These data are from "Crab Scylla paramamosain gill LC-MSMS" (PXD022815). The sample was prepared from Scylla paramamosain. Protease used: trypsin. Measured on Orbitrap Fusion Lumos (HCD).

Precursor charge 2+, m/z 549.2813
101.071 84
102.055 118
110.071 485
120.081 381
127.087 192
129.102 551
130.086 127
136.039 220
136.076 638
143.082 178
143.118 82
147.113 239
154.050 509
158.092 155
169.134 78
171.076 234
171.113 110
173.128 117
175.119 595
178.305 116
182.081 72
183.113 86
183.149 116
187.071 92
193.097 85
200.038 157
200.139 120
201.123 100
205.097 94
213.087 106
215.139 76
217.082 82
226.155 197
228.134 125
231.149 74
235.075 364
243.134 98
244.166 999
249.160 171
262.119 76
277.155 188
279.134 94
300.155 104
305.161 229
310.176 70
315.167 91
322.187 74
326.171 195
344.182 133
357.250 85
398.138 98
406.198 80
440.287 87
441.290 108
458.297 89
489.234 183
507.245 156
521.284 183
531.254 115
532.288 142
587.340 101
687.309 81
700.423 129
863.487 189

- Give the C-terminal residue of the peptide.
  Lysine, written K.

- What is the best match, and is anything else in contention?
  SM(ox)YLETLPK
Assignment confidence: high, 99%

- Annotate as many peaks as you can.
  102.055 E immonium | 129.102 y1-H2O | 130.086 y1-NH3 | 136.076 Y immonium | 147.113 y1 | 171.076 b2-CH4SO | 226.155 y2-H2O | 235.075 b2 | 244.166 y2 | 326.171 internal LET-H2O | 344.182 internal LET | 357.250 y3 | 398.138 b3 | 406.198 internal YLE | 440.287 y4-H2O | 458.297 y4 | 507.245 internal YLET | 587.340 y5 | 700.423 y6 | 863.487 y7

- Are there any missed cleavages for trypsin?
  There are none.

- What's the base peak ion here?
  mz=244.166; ion=y2; description=the last 2 residues (PK), charge 1+

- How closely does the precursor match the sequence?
  The mass error is +0.5 ppm, as the calculated m/z is 549.2810.

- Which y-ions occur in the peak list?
  y1, y2, y3, y4, y5, y6 and y7.